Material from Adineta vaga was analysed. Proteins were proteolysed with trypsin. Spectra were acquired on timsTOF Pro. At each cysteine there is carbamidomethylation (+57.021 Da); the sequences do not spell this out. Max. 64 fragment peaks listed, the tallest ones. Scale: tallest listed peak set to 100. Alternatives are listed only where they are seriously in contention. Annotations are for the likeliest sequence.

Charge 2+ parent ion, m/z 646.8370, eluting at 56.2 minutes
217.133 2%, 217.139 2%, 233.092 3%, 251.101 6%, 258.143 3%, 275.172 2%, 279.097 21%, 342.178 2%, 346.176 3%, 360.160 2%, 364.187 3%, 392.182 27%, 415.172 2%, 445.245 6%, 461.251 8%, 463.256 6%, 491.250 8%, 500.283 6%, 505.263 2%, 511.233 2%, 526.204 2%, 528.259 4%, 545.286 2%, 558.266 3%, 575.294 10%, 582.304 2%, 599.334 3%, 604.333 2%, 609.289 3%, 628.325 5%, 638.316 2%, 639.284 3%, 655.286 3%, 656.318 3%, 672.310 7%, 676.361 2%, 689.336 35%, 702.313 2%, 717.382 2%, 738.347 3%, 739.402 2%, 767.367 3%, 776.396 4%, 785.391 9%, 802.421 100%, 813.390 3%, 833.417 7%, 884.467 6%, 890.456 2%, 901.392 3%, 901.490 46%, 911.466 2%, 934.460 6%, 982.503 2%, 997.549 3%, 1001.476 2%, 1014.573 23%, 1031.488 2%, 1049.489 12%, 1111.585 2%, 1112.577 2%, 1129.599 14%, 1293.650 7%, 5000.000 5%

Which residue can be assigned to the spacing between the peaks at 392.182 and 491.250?
A difference of 99.068 is observed; it matches valine (V), residue mass 99.068.

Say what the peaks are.
275.172 (y2), 461.251 (y3), 575.294 (y4), 689.336 (y5), 802.421 (y6), 901.490 (y7), 1014.573 (y8), 1129.599 (y9), 279.097 (b2), 392.182 (b3), 491.250 (b4), 604.333 (b5), 258.143 (y2-NH3), 558.266 (y4-NH3), 672.310 (y5-NH3), 785.391 (y6-NH3), 884.467 (y7-NH3), 997.549 (y8-NH3), 1111.585 (y9-H2O), 1112.577 (y9-NH3), 1001.476 (b8-NH3), 251.101 (a2), 364.187 (a3), 463.256 (a4), 638.316 (precursor-NH3²⁺), 342.178 (internal-LNN), 415.172 (internal-NNW), 528.259 (internal-LNNW)

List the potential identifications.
{"YDLVLNNWQK": "almost certain"}
Probable co-eluting peptide: MLDTGFEPDIR, 2+, precursor 647.31. Ions: 360.160 (b3), 500.283 (y4), 776.396 (y6), 833.417 (y7), 934.460 (y8), 1049.489 (y9)